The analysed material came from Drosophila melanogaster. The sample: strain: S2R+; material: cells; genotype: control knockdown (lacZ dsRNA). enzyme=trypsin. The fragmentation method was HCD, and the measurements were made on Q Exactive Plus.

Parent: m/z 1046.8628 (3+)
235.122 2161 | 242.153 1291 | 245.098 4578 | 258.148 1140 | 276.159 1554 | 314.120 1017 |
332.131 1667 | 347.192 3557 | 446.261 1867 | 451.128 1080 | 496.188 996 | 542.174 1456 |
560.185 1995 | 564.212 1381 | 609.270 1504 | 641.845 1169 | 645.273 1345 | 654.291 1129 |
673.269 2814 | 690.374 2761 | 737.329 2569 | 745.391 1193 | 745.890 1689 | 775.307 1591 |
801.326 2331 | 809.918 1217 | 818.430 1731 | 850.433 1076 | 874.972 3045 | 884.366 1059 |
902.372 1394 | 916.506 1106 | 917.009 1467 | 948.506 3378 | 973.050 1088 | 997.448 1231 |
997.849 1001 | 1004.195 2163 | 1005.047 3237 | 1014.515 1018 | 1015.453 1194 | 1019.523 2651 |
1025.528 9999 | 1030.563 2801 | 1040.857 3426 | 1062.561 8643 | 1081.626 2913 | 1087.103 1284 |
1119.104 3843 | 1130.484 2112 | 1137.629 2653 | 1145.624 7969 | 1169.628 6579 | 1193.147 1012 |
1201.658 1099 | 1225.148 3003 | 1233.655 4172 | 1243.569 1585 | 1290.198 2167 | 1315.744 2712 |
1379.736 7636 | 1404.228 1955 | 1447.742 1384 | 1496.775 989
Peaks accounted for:
m/z 245.10: b2
m/z 258.15: y2-H2O
m/z 276.16: y2
m/z 314.12: b3-H2O
m/z 332.13: b3
m/z 347.19: y3
m/z 446.26: y4
m/z 496.19: b4-CH4SO
m/z 542.17: b4-H2O
m/z 560.19: b4
m/z 609.27: b5-CH4SO
m/z 641.85: y12²⁺
m/z 645.27: a5
m/z 654.29: PSC(nem)LQ internal
m/z 673.27: b5
m/z 690.37: y13²⁺
m/z 737.33: b6-CH4SO
m/z 745.39: y14-H2O²⁺
m/z 745.89: y14-NH3²⁺
m/z 801.33: b6
m/z 809.92: y15-NH3²⁺
m/z 818.43: y15²⁺
m/z 850.43: y8
m/z 874.97: y16²⁺
m/z 884.37: b7-H2O
m/z 902.37: b7
m/z 916.51: y17-CH4SO²⁺
m/z 917.01: y17-CH4SO²⁺ M+1
m/z 948.51: y17²⁺
m/z 973.05: y18-CH4SO²⁺
m/z 997.45: b8-H2O
m/z 997.85: y26³⁺
m/z 1005.05: y18²⁺
m/z 1015.45: b8
m/z 1025.53: precursor-CH4SO³⁺
m/z 1030.56: y10-H2O
m/z 1040.86: precursor-H2O³⁺
m/z 1062.56: y19²⁺
m/z 1081.63: y11-CH4SO
m/z 1087.10: y20-CH4SO²⁺
m/z 1119.10: y20²⁺
m/z 1130.48: b9
m/z 1137.63: y21-CH4SO²⁺
m/z 1145.62: y11
m/z 1169.63: y21²⁺
m/z 1201.66: y22-CH4SO²⁺
m/z 1225.15: y22-NH3²⁺
m/z 1233.66: y22²⁺
m/z 1243.57: b10
m/z 1290.20: y23²⁺
m/z 1315.74: y13-CH4SO
m/z 1379.74: y13
m/z 1404.23: y24²⁺
m/z 1447.74: y25²⁺
Sequence: M(ox)PSC(nem)LQTIDLFLQQPHPVVASM(ox)VVAEK
P(correct): 0.99
Chemical formula: C139H224N34O42S3
Monoisotopic mass: 3137.5600 Da
Precursor mass error: +2.1 ppm
Bond coverage: 19 of 26
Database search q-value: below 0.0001
Source protein: Fatty acid synthase (FASN1, B7Z001)
Residues: 2117-2143